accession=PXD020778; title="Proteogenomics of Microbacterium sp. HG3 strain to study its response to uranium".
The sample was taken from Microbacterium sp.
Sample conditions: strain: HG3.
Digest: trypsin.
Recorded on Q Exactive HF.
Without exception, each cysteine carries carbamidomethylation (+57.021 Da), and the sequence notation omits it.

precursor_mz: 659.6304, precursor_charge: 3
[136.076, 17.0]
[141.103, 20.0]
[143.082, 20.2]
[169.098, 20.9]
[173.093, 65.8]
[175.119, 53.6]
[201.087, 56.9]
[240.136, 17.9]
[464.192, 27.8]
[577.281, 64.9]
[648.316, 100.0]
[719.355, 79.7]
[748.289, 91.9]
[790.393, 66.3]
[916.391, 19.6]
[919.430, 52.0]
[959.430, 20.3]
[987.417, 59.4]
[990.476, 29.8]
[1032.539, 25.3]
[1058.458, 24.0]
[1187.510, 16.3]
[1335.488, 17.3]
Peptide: DRDTMEPAAAEAAAICER
Probability correct: 99%
Other contenders: none found
PTMs: only the fixed ones | Explained intensity: 94% | Bond coverage: 10 of 17 | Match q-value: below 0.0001 | Measured neutral mass: 1975.869 Da
Fragment annotation:
m/z 175.119: y1
m/z 464.192: y3
m/z 577.281: y4
m/z 648.316: y5
m/z 719.355: y6
m/z 790.393: y7
m/z 919.430: y8
m/z 990.476: y9
m/z 748.289: b6
m/z 916.391: b8
m/z 987.417: b9
m/z 1058.458: b10
m/z 1187.510: b11
m/z 959.430: a9
m/z 141.103: int PA-CO
m/z 143.082: int AA
m/z 169.098: int PA
m/z 173.093: int AE-CO
m/z 201.087: int AE
m/z 240.136: int PAA